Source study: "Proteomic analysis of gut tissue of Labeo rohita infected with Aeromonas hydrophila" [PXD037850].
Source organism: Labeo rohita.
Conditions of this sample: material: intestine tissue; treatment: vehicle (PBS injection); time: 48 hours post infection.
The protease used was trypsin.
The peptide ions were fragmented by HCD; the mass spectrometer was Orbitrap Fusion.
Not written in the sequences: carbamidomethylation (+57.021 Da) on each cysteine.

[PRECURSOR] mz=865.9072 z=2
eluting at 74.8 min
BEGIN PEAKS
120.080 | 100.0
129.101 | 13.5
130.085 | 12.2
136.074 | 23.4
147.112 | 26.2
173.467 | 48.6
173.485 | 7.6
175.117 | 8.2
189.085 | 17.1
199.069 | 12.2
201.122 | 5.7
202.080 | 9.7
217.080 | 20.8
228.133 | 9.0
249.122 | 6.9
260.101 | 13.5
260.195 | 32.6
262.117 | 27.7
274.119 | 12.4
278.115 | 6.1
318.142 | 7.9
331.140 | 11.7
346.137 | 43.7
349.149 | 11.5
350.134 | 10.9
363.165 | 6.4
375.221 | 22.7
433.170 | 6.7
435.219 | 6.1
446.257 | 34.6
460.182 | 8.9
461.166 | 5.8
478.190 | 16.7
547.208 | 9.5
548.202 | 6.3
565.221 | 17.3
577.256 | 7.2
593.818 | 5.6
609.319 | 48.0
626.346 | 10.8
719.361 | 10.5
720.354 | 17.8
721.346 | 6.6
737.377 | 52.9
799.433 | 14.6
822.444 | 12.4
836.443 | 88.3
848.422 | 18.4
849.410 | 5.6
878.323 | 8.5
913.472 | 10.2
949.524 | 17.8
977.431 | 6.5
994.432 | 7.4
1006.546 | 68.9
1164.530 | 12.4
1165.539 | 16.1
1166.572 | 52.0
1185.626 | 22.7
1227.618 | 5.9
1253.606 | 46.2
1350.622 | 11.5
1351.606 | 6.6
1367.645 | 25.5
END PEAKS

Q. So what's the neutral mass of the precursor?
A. The calculation (m/z − 1.00728) × 2 returns 1729.800 Da.

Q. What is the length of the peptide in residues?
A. 15 residues long.

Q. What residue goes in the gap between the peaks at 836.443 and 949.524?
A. Subtraction gives 113.081, which matches the residue mass of leucine or isoleucine (L/I) (113.084).

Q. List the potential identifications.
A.
1. DTFNSCGIVQYADIK: 99%

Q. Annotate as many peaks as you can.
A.
147.112 y1
260.195 y2
375.221 y3
446.257 y4
609.319 y5
737.377 y6
836.443 y7
949.524 y8
1006.546 y9
1166.572 y10
1253.606 y11
1367.645 y12
217.080 b2
478.190 b4
565.221 b5
129.101 y1-H2O
130.085 y1-NH3
719.361 y6-H2O
720.354 y6-NH3
1350.622 y12-NH3
199.069 b2-H2O
346.137 b3-H2O
460.182 b4-H2O
461.166 b4-NH3
547.208 b5-H2O
878.323 b8-NH3
189.085 a2
202.080 int(NS)
228.133 int(VQ)
249.122 int(TF)
262.117 int(FN)
331.140 int(CGI)
349.149 int(FNS)
350.134 int(YAD)
363.165 int(TFN)
120.080 immonium F
136.074 immonium Y

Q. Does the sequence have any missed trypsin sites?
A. The peptide contains none.

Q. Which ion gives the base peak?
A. You are looking at immonium F at m/z 120.080, which corresponds to the immonium ion of phenylalanine.

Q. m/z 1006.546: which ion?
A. The signal at m/z 1006.546 corresponds to y9, namely the last 9 residues (GIVQYADIK), charge 1+.

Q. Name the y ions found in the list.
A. y1, y2, y3, y4, y5, y6, y7, y8, y9, y10, y11 and y12.